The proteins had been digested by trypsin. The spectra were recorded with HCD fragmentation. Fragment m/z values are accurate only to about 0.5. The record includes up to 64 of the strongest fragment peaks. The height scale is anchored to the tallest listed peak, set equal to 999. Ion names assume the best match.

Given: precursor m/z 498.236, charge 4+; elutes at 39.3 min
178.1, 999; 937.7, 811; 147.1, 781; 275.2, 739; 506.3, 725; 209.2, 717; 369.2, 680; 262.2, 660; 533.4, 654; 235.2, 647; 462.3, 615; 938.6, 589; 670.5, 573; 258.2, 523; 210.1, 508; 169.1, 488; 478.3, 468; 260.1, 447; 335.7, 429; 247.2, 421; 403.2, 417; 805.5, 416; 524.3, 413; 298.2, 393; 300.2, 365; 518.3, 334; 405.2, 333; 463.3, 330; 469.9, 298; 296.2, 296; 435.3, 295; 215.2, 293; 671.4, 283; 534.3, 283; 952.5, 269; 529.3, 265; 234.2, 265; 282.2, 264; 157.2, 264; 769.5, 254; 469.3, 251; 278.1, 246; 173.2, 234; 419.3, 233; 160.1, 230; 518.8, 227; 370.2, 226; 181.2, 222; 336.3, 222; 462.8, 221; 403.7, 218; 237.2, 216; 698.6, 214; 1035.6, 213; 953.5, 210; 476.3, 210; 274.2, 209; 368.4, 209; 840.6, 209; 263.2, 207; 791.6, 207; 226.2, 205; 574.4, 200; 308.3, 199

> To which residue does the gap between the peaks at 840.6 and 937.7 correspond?
They sit 97.1 apart, and that matches proline (P) (residue mass 97.1).

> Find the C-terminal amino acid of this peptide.
Lysine (K)

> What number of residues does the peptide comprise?
18 residues long.

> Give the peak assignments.
| m/z | ion |
|---|---|
| 147.1 | y1 |
| 262.2 | y2 |
| 335.7 | y6++ |
| 369.2 | b3 |
| 370.2 | b3 M+1 |
| 403.2 | b7++ |
| 462.3 | y4 |
| 469.3 | y9++ |
| 506.3 | b4 |
| 533.4 | y5 |
| 534.3 | y5 M+1 |
| 670.5 | y6 |
| 671.4 | y6 M+1 |
| 769.5 | y7 |
| 805.5 | b7 |
| 840.6 | y8 |
| 937.7 | y9 |
| 938.6 | y9 M+1 |
| 952.5 | b8 |

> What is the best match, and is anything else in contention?
AC(+57.02)HHPSDFTPAVHASLDK
Posterior probability: 0.99

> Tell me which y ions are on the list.
y1, y2, y4, y5, y6, y7, y8 and y9.

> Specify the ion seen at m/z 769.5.
The peak at m/z 769.5 is assigned to y7, which represents the last 7 residues (VHASLDK), charge 1+.